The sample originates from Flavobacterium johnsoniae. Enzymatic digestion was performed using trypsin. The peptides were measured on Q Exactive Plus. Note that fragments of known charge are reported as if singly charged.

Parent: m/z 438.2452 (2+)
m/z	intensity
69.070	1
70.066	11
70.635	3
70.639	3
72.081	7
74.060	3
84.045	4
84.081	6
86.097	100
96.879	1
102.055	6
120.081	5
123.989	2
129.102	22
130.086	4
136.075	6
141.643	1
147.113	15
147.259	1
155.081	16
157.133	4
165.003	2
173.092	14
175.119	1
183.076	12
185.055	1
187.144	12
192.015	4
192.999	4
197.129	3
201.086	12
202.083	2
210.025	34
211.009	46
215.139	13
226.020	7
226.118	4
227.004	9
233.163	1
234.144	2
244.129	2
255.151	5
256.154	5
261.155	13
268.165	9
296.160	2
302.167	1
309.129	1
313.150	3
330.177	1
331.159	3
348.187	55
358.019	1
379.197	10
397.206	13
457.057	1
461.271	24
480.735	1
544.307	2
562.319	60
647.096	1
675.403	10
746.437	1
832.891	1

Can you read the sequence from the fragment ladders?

The precursor at m/z 438.2452 with charge 2+ has a neutral mass of 874.476 Da.

y ions in order from the C-terminus, measured from water plus a proton (19.018):
y1 147.113: +128.095 = K
y2 261.155: +114.042 = N
y3 348.187: +87.032 = S
y4 461.271: +113.084 = L/I
y5 562.319: +101.048 = T
y6 675.403: +113.084 = L/I
y7 746.437: +71.034 = A
Step from the last y ion to MH+: 129.05 = E

The spectrum is assigned to EAITISNK, calculated mass 874.476 Da. Note that the steps do not separate L from I.

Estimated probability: 99%
Assignments:
ion	m/z
T immonium	74.06
E-H2O immonium	84.05
K-NH3 immonium	84.08
L/I immonium	86.10
a1	102.06
y1-H2O	129.10
y1-NH3	130.09
y1	147.11
a2	173.09
b2-H2O	183.08
int(IT-CO)	187.14
int(IT-H2O)	197.13
b2	201.09
int(SN)	202.08
int(IT)	215.14
y2-NH3	244.13
y2	261.16
b3-H2O	296.16
y3-H2O	330.18
y3-NH3	331.16
y3	348.19
b4-H2O	397.21
y4	461.27
y5-H2O	544.31
y5	562.32
y6	675.40
y7	746.44